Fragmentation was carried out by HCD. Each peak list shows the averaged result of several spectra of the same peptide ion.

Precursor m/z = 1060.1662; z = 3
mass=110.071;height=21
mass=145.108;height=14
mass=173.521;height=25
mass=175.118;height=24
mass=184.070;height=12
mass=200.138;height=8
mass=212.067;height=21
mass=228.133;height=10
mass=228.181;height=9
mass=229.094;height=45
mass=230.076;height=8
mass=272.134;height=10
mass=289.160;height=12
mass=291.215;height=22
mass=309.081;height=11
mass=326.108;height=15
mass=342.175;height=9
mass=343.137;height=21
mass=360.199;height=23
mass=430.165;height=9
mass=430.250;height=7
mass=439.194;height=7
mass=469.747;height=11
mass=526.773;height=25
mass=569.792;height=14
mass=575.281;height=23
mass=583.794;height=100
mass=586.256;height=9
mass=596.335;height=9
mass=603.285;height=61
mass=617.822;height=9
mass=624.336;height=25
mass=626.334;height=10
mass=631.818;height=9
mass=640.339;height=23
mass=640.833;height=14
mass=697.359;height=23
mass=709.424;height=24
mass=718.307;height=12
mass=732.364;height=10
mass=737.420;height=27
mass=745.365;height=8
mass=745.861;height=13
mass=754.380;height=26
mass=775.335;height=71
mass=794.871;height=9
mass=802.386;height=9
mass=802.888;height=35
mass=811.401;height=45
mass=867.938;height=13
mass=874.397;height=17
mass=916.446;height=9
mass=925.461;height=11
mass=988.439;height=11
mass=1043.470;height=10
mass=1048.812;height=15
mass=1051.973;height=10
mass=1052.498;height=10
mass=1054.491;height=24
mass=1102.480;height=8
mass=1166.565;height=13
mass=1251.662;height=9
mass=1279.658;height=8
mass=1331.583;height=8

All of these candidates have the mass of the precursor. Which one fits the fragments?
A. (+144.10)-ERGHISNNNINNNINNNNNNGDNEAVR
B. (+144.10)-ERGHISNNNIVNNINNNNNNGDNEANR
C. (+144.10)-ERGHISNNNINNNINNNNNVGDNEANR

(+144.10)-ERGHISNNNINNNINNNNNVGDNEANR, choice C.

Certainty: 99%
Explained peaks:
imm. H 110.071
intact tag 145.108
y1 175.118
internal-NI-CO 200.138
internal-NI 228.133
internal-NN 229.094
internal-DN 230.076
y2-NH3 272.134
y2 289.160
internal-NNI 342.175
internal-NNN 343.137
y3 360.199
internal-SNNN 430.165
b2 430.250
b7++ 469.747
b8++ 526.773
b9-NH3++ 575.281
b9++ 583.794
y5-NH3 586.256
a4 596.335
y5 603.285
b4 624.336
b10-NH3++ 631.818
b10++ 640.339
b10++ iso1 640.833
b11++ 697.359
a5 709.424
y6 718.307
b5 737.420
b12-H2O++ 745.365
b12-NH3++ 745.861
b12++ 754.380
y7 775.335
b13-H2O++ 802.386
b13-NH3++ 802.888
b13++ 811.401
b14++ 867.938
y8 874.397
b15-NH3++ 916.446
y9 988.439
parent-NH3+++ 1054.491
y10 1102.480
b9 1166.565
a10 1251.662
b10 1279.658